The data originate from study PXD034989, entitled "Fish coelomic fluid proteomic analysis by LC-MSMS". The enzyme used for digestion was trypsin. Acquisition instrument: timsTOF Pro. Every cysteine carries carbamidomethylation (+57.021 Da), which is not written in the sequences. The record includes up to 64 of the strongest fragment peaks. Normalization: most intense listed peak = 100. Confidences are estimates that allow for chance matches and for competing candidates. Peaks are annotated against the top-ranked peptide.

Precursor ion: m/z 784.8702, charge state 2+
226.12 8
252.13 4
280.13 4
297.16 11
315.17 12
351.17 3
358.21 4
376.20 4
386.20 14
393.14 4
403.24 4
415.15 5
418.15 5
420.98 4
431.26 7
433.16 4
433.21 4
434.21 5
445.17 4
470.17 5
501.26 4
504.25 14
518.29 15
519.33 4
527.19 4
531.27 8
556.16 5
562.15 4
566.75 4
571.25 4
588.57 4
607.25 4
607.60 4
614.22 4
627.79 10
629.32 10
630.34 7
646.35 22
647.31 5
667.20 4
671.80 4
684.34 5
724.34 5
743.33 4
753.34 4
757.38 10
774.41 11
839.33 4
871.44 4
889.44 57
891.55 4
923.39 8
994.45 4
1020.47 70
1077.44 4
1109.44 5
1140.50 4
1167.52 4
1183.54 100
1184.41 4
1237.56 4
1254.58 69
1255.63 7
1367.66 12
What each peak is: 297.16 -> b_3-H2O | 315.17 -> b_3 | 386.20 -> b_4 | 431.26 -> y_4 | 501.26 -> y_5-NH3 | 518.29 -> y_5 | 627.79 -> y_11^2 | 629.32 -> y_6-NH3 | 646.35 -> y_6 | 684.34 -> y_12^2 | 757.38 -> y_7-NH3 | 774.41 -> y_7 | 889.44 -> y_8 | 923.39 -> b_8 | 1020.47 -> y_9 | 1183.54 -> y_10 | 1237.56 -> y_11-NH3 | 1254.58 -> y_11 | 1367.66 -> y_12
Peptide: NSIAYMDQQSGNLK (prob. 0.99)
Formula: C65H105N19O24S
Error: -2.7 ppm
Share of listed intensity explained: 68%
Bond coverage: 9 of 13
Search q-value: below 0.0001
Observed mass: 1567.726 Da
Order not shown by the fragments: N1-S2, G11-K14